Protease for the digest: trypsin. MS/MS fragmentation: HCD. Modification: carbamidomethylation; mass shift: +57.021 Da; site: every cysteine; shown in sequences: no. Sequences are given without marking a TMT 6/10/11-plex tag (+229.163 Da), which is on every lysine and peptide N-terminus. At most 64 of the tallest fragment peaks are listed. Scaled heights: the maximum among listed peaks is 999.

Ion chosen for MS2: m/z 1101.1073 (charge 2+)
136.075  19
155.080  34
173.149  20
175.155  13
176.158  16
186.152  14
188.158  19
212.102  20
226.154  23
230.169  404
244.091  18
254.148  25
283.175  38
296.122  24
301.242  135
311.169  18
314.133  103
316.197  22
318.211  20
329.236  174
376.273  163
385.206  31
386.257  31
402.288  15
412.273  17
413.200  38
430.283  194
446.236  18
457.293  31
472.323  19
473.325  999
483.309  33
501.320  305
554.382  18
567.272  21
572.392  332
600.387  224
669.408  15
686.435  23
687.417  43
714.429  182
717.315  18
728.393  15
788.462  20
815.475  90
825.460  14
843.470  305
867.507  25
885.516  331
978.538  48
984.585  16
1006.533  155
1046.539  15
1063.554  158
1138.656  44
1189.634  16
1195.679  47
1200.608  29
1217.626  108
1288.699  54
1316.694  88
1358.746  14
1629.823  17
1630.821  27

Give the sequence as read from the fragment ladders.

In neutral form, the 2+ precursor at m/z 1101.1073 has a mass of 2200.200 Da.

y series read C-terminus first; origin at water plus a proton (19.018):
y1 376.273: +357.255 = K(+229.16)
y2 473.325: +97.052 = P
y3 572.392: +99.067 = V
y4 687.417: +115.025 = D
y5 788.462: +101.045 = T
y6 885.516: +97.054 = P
y7 984.585: +99.069 = V
y9 1138.656: +154.071 = a mass that would fit G + P
y10 1195.679: +57.023 = G
y11 1358.746: +163.067 = Y
How far from the last y ion to MH+? 842.46 = residues left unassigned

b series, N-terminal residue first, counted from a proton (1.007):
b1 329.236: +328.229 = V with the terminal +229.16
b2 430.283: +101.047 = T
b3 501.320: +71.037 = A
b4 600.387: +99.067 = V
b5 714.429: +114.042 = N
b6 843.470: +129.041 = E
b7 1006.533: +163.063 = Y
b8 1063.554: +57.021 = G
b10 1217.626: +154.072 = a mass that would fit G + P
b11 1316.694: +99.068 = V
b(n) 1629.823: +313.129 = residues left unassigned
Last b ion to MH+ minus water: 553.37 = residues left unassigned

The steps fix VTAVNEYG[gap 154.072]VPTDVPK, where a mass stands for residues that they leave open.

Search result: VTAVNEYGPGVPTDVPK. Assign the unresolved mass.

The gap of 154.072 is PG, calculated 154.074.
Whole peptide: calculated 2200.215 Da, measured 2200.200.

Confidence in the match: 0.99
Labelled peaks:
136.075	immonium Y
155.080	internal GP
212.102	internal GPG
230.169	whole tag
244.091	internal NE
254.148	internal PGV
296.122	internal PTD-H2O
301.242	a1
311.169	internal GPGV
314.133	internal PTD
329.236	b1
376.273	y1
402.288	a2
412.273	b2-H2O
413.200	internal VPTD
430.283	b2
473.325	y2
483.309	b3-H2O
501.320	b3
554.382	y3-H2O
567.272	internal PGVPTD
572.392	y3
600.387	b4
669.408	y4-H2O
686.435	a5
687.417	y4
714.429	b5
788.462	y5
815.475	a6
825.460	b6-H2O
843.470	b6
867.507	y6-H2O
885.516	y6
978.538	a7
984.585	y7
1006.533	b7
1063.554	b8
1138.656	y9
1189.634	a10
1195.679	y10
1200.608	b10-NH3
1217.626	b10
1288.699	a11
1316.694	b11
1358.746	y11
1629.823	b14
1630.821	b14 isotope